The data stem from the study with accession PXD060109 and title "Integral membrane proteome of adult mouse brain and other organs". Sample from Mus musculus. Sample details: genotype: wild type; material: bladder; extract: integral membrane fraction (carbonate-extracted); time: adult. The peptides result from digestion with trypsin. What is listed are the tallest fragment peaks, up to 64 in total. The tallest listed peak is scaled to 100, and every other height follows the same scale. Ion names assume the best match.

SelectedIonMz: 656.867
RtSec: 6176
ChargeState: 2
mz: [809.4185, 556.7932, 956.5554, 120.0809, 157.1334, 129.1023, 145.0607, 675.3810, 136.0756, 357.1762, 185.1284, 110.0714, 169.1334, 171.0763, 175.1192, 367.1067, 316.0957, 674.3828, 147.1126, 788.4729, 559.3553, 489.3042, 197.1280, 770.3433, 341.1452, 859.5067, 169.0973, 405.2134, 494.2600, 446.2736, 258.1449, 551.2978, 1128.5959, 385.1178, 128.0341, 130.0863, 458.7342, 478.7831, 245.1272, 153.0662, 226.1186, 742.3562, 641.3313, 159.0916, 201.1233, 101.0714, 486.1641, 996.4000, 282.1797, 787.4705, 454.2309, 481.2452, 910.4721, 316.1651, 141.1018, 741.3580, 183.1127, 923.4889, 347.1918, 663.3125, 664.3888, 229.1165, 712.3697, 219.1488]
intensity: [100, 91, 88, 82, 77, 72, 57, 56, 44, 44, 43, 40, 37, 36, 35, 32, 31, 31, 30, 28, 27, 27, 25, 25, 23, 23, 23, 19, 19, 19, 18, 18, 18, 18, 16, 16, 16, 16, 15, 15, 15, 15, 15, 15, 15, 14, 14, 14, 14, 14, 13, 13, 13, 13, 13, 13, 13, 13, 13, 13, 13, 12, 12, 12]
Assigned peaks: 147.1126 y1 +K | 489.3042 y4 +TIQ | 675.3810 y5 +W | 788.4729 y6 +L | 859.5067 y7 +A | 956.5554 y8 +P | 478.7831 y8^2 | 1128.5959 y9 +D[+57.0215] | 185.1284 b2 +AL | 357.1762 b3 +D[+57.0215] | 454.2309 b4 +P | 129.1023 y1-18 | 130.0863 y1-17 | 258.1449 y2-17 | 157.1334 a2 | 282.1797 PAL internal | 341.1452 D[+57.0215]PA internal | 101.0714 imm Q | 159.0916 imm W
Candidates:
#1 ALD[+57.0215]PALWTIQK, high
Modified residues: carbamidomethylation on D3; Molecular formula: C61H97N15O17; Theoretical neutral mass: 1311.7187 Da; Bond coverage: 7 of 10; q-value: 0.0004; Protein match: Amine oxidase [copper-containing] 3 (Aoc3, O70423); Position in protein: 253-263; Organism: Mus musculus; Neutral mass: 1311.719 Da; Residues whose order the peaks leave open: A1-L2, T8-Q10